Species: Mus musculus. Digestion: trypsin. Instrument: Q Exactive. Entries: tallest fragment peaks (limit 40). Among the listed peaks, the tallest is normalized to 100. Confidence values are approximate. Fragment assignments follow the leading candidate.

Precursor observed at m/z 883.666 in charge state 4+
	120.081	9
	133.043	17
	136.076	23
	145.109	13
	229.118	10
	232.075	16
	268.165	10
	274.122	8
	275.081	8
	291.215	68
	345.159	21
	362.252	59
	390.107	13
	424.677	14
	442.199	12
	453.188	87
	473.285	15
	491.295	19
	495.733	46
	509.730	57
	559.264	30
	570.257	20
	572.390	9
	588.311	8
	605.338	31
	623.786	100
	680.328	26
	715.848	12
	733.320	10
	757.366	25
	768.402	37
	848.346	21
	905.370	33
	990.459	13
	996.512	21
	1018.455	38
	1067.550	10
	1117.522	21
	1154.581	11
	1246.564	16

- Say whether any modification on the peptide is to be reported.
  Yes, this peptide carries an iTRAQ 4-plex tag on the N-terminus, carbamidomethylation on C1, carbamidomethylation on C14, carbamidomethylation on C17 and an iTRAQ 4-plex tag on K28.

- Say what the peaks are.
  y1 +K[iTRAQ4plex] 291.215, y2 +A 362.252, y3 +E 491.295, y4 +N 605.338, y5 +Y 768.402, y7 +LD 996.512, y8 +A 1067.550, y9 +S 1154.581, b2 +[iTRAQ4plex]-C[Carbamidomethyl]H 442.199, b3 +Q 570.257, b4 +Y 733.320, b5 +D 848.346, b5^2+ 424.677, b6 +G 905.370, b6^2+ 453.188, b7 +L 1018.455, b7^2+ 509.730, b8 +V 1117.522, b8^2+ 559.264, b9 +E 1246.564, b9^2+ 623.786, b10^2+ +L 680.328, b11^2+ +A 715.848, y3-H2O 473.285, y4-NH3 588.311, b12-H2O^2+ 757.366, a7 990.459, VE internal 229.118, C[Carbamidomethyl]A internal 232.075, IC[Carbamidomethyl] internal 274.122, C[Carbamidomethyl]N internal 275.081, IC[Carbamidomethyl]A internal 345.159, C[Carbamidomethyl]ND internal 390.107, imm C(cam) 133.043, imm Y 136.076, tag ion 145.109

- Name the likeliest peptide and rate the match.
  [iTRAQ4plex]-C[Carbamidomethyl]HQYDGLVELATIC[Carbamidomethyl]ALC[Carbamidomethyl]NDSALDYNEAK[iTRAQ4plex] (99%)

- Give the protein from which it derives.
  Sarcoplasmic/endoplasmic reticulum calcium ATPase 2 (Atp2a2, O55143), residues 404 to 431.

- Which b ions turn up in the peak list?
  b2, b3, b4, b5, b6, b7, b8, b9, b10 and b11.